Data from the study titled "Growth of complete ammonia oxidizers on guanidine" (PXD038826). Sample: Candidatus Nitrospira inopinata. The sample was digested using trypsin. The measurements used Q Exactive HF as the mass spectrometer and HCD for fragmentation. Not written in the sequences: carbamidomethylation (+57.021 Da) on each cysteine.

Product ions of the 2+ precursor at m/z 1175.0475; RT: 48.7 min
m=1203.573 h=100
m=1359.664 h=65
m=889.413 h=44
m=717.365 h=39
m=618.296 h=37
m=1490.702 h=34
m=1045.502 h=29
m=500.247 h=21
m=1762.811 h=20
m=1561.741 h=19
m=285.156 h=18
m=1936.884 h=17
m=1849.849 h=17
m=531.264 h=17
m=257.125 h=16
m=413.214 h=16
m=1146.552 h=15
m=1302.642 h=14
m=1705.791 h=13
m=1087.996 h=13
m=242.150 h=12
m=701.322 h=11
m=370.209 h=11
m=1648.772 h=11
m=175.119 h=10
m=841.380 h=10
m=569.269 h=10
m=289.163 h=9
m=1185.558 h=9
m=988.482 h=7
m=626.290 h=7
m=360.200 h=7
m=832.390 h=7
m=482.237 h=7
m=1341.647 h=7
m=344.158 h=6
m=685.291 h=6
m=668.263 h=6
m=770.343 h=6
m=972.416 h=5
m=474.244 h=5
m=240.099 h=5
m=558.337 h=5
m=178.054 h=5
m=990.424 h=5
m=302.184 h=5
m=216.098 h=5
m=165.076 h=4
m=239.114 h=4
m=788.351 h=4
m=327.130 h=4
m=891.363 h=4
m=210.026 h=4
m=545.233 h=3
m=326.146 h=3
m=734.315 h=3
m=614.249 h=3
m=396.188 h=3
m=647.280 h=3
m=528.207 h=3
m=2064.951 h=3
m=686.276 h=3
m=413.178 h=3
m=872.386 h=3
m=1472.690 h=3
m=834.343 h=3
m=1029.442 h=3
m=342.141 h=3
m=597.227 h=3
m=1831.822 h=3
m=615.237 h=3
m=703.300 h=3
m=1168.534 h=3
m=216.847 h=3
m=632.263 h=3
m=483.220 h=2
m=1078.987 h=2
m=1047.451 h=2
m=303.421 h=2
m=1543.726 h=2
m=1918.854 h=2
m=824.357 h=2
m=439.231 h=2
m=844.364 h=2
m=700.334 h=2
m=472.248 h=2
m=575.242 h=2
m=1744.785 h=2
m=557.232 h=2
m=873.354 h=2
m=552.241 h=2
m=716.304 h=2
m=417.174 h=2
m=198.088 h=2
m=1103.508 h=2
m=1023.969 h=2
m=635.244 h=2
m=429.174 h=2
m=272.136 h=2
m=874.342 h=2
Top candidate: (+43.01)-LQQSSGGSAMGVGTGVGDVSGNANR
Match confidence: moderate
Measured neutral mass: 2348.080 Da
Fragment matches:
y1 175.119
internal QS-H2O 198.088
internal QS 216.098
internal QQ 257.125
y2-NH3 272.136
b2 285.156
y2 289.163
internal QQS-H2O 326.146
internal QQS 344.158
y3 360.200
b3-NH3 396.188
b3 413.214
y4 474.244
b4-H2O 482.237
b4-NH3 483.220
b4 500.247
y5 531.264
b5-H2O 569.269
y6 618.296
b6-H2O 626.290
y7-NH3 700.334
b7 701.322
y7 717.365
b8-H2O 770.343
b8 788.351
y8 832.390
b9-H2O 841.380
y9-NH3 872.386
y9 889.413
b10-H2O 972.416
y10 988.482
b10 990.424
y23-H2O^2 1023.969
b11-H2O 1029.442
y11 1045.502
b11 1047.451
y24-H2O^2 1087.996
y12 1146.552
y13-H2O 1185.558
y13 1203.573
y14 1302.642
y15-H2O 1341.647
y15 1359.664
y16-H2O 1472.690
y16 1490.702
y17-H2O 1543.726
y17 1561.741
y18 1648.772
y19 1705.791
y20 1762.811
y21-H2O 1831.822
y21 1849.849
y22-H2O 1918.854
y22 1936.884
y23 2064.951